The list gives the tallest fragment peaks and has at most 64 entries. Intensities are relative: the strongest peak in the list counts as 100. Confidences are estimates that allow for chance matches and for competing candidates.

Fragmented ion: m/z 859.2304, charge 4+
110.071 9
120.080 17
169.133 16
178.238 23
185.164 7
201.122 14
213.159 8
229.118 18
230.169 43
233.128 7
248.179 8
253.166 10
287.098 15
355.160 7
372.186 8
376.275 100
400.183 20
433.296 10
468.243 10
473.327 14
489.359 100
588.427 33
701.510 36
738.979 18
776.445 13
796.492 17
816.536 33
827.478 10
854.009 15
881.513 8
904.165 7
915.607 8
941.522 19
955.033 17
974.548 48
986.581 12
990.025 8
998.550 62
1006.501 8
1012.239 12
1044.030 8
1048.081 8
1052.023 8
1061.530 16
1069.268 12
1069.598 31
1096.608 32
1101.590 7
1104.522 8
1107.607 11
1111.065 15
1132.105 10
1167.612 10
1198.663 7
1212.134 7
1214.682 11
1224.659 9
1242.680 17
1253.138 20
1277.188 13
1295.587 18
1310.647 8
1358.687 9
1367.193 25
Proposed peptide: IDGNLVIRPYTPVSSDDDK(+229.16)GFVDLVIK(+229.16) [0.99]
Modified residues: a TMT 6/10/11-plex tag on K19 and a TMT 6/10/11-plex tag on K27
Formula: C150[13C]8H255N35[15N]2O47
Calculated mass: 3432.8910 Da
Precursor mass error: +0.4 ppm
Matched intensity: 73%
Labelled peaks: [(120.080, "F immonium"), (185.164, "internal-LV-CO"), (201.122, "a2"), (213.159, "internal-LV"), (229.118, "b2"), (230.169, "whole tag"), (287.098, "internal-DGN"), (372.186, "a4"), (376.275, "y1"), (400.183, "b4"), (489.359, "y2"), (588.427, "y3"), (701.510, "y4"), (738.979, "y9²⁺"), (796.492, "y10²⁺"), (816.536, "y5"), (854.009, "y11²⁺"), (881.513, "b8"), (915.607, "y6"), (941.522, "y21³⁺"), (955.033, "y13²⁺"), (974.548, "y22³⁺"), (998.550, "y14²⁺"), (1012.239, "y23³⁺"), (1048.081, "y15²⁺"), (1069.268, "y25³⁺"), (1069.598, "y25³⁺ iso1"), (1096.608, "y16²⁺"), (1107.607, "y26³⁺"), (1214.682, "a11"), (1224.659, "b11-H2O"), (1242.680, "b11"), (1277.188, "y19²⁺"), (1358.687, "b23-NH3²⁺"), (1367.193, "b23²⁺")]

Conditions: Organism: Felis catus. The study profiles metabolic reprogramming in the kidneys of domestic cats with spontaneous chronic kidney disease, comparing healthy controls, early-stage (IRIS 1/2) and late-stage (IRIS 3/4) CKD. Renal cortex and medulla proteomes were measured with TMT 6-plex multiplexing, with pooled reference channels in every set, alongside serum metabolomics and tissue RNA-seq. Conditions of this sample: material: kidney cortex. The peptides result from digestion with trypsin. The peptides were measured on Orbitrap Fusion Lumos.